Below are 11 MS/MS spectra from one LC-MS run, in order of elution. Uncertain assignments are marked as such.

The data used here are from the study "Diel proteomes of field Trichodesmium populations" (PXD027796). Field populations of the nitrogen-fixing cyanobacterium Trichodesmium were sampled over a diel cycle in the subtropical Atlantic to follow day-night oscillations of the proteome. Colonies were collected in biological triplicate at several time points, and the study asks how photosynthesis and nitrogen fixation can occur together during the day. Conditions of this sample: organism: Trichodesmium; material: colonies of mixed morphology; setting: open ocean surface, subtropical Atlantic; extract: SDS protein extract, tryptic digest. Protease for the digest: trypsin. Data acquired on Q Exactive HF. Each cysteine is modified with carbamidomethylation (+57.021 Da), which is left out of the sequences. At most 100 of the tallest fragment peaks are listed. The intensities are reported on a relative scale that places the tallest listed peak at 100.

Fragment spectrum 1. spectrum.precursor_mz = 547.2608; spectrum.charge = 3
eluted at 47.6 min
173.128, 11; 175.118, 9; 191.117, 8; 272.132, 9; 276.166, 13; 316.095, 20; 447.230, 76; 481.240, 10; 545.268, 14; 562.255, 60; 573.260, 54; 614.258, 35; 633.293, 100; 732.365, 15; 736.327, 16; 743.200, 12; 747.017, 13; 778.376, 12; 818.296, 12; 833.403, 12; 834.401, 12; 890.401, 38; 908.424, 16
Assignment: KGSN[Deamidated]GQYATVADSANR
Match confidence: probable
Competing matches: KGSNGQ[Deamidated]YATVADSANR (unlikely)
Too few site-determining ions to place the modification firmly.
Matched intensity: 72%
Bonds covered: 8 of 15
Fragment annotation for the first candidate: y1 175.118 | y4 447.230 | y5 562.255 | y6 633.293 | y7 732.365 | y8 833.403 | b6 573.260 | b7 736.327 | y2-NH3 272.132 | b9-H2O 890.401 | a6 545.268 | y8 isotope 834.401

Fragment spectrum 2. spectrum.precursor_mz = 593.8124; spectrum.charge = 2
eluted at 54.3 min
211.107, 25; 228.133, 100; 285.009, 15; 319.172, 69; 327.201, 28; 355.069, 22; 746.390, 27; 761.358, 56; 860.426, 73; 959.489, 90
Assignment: VQVVNVNN[Deamidated]GSR
Match confidence: probable
Competing matches: nothing close
Matched intensity: 87%
Bonds covered: 4 of 10
Fragment annotation: y3 319.172 | y7 761.358 | y8 860.426 | y9 959.489 | b2 228.133 | b3 327.201 | b2-NH3 211.107

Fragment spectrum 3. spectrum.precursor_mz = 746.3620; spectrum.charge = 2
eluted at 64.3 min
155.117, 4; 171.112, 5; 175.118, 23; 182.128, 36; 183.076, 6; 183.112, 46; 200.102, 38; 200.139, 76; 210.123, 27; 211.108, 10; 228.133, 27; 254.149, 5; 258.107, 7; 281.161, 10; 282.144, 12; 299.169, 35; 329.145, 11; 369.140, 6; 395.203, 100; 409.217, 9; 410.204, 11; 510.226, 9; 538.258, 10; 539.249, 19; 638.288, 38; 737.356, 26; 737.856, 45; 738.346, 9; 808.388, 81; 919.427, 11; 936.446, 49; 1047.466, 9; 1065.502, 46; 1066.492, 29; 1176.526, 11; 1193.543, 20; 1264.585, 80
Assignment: QVAQEQGLQN[Deamidated]GYR
Match confidence: confident
Competing matches: nothing close
Matched intensity: 86%
Bonds covered: 9 of 12
Fragment annotation: y1 175.118 | y3 395.203 | y4 510.226 | y5 638.288 | y7 808.388 | y8 936.446 | y9 1065.502 | y10 1193.543 | y11 1264.585 | b2 228.133 | b3 299.169 | y8-NH3 919.427 | y9-H2O 1047.466 | y10-NH3 1176.526 | b2-H2O 210.123 | b2-NH3 211.108 | b3-H2O 281.161 | b3-NH3 282.144 | b4-H2O 409.217 | b4-NH3 410.204 | b5-H2O 538.258 | b5-NH3 539.249 | a2 200.139 | precursor-H2O++ 737.356 | precursor-NH3++ 737.856 | internal VA 171.112 | internal AQ 200.102 | internal QE 258.107 | internal AQE 329.145

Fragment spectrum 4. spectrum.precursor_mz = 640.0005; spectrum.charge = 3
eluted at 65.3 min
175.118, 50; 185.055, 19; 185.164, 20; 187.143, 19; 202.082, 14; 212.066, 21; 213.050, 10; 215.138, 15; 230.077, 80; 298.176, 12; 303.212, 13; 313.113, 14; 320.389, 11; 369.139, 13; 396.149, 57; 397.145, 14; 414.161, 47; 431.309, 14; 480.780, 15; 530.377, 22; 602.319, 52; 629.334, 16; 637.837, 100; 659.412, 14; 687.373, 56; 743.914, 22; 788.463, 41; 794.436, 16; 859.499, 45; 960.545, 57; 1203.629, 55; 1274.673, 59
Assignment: unassigned

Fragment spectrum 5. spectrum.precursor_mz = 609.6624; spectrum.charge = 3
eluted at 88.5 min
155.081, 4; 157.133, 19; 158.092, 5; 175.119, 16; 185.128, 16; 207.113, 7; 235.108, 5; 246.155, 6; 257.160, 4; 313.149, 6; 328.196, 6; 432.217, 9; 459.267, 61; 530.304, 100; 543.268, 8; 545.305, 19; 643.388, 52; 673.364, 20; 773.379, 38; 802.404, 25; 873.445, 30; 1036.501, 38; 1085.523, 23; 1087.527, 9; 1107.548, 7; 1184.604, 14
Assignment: VMMRPASPGTGVIAGGAVR
Match confidence: unlikely
Competing matches: VMM[Oxidation]RPAAPGTGVIAGGAVR (unlikely); VM[Oxidation]MRPAAPGTGVIAGGAVR (unlikely)
Fragment annotation for the first candidate: y1 175.119 | y5 459.267 | y6 530.304 | y7 643.388 | b7 773.379 | b11 1085.523 | b11++ 543.268 | y1-NH3 158.092 | y2-NH3 257.160 | y3-NH3 328.196 | internal PG 155.081 | internal IA-CO 157.133 | internal IA 185.128 | internal ASPG 313.149

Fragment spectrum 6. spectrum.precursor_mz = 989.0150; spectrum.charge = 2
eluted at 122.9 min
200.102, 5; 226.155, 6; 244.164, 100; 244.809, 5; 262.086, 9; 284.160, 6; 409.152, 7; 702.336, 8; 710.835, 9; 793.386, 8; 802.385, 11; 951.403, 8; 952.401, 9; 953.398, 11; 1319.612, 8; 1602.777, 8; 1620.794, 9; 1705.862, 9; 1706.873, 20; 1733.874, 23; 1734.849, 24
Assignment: QALYEND[Methyl]RDSITVTIPK
Match confidence: unlikely
Competing matches: QALYENDRD[Methyl]SITVTIPK (unlikely); QALYE[Methyl]NDRDSITVTIPK (unlikely); QALYENDR[Methyl]DSITVTIPK (unlikely)
Too few site-determining ions to place the modification firmly.
Fragment annotation for the first candidate: y2 244.164 | b2 200.102 | b11 1319.612 | b12++ 710.835 | b14 1620.794 | b15 1733.874 | y2-H2O 226.155 | b14-H2O 1602.777 | b14-NH3++ 802.385 | a15 1705.862

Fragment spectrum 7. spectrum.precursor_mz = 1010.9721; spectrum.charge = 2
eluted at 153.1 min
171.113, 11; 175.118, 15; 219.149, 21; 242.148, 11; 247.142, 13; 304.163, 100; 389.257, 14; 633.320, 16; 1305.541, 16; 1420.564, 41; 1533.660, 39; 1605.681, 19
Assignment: none found

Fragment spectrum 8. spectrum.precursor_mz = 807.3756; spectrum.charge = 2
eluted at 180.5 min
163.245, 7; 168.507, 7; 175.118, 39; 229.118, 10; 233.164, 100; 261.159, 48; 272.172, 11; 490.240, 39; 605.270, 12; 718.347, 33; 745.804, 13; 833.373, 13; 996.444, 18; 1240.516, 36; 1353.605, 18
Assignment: no peptide assigned

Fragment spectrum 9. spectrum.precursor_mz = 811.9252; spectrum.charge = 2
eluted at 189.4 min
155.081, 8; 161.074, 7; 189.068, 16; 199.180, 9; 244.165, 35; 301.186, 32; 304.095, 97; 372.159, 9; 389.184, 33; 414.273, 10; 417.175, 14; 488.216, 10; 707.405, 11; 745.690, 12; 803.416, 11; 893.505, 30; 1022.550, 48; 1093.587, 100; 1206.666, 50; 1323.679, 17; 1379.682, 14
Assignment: unassigned

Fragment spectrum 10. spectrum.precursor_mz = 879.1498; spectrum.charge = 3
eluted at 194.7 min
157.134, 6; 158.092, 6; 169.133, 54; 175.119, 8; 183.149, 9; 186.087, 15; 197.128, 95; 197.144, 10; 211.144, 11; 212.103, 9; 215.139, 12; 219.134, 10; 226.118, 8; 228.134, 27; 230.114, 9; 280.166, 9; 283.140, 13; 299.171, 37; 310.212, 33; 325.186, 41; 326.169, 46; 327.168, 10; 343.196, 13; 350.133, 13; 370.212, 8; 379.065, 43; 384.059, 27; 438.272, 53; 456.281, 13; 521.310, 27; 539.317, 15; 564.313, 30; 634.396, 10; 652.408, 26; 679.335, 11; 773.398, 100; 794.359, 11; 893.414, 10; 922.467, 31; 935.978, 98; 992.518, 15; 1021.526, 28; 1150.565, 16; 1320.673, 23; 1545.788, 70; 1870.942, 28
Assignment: PVIQTLLPLDPQGLEVKDDEIFR
Match confidence: confident
Competing matches: nothing close
Matched intensity: 86%
Bonds covered: 15 of 22
Fragment annotation: y1 175.119 | y4 564.313 | y5 679.335 | y6 794.359 | y7 922.467 | y8 1021.526 | y9 1150.565 | y11 1320.673 | y13 1545.788 | y13++ 773.398 | y16 1870.942 | y16++ 935.978 | y17++ 992.518 | b2 197.128 | b3 310.212 | b4 438.272 | b5 539.317 | b6 652.408 | y1-NH3 158.092 | b5-H2O 521.310 | b6-H2O 634.396 | a2 169.133 | internal LP-CO 183.149 | internal QG 186.087 | internal LP 211.144 | internal QT-H2O 212.103 | internal TL 215.139 | internal PQ 226.118 | internal QT 230.114 | internal PQG 283.140 | internal QGL 299.171 | internal IQT-H2O 325.186 | internal PLD 326.169 | internal IQT 343.196 | internal IQTL 456.281

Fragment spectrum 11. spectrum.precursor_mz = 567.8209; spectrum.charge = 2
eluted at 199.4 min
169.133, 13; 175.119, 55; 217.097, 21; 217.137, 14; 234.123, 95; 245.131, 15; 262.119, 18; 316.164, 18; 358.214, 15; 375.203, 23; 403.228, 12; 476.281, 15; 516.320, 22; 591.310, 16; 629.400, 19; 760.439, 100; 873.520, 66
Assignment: unidentified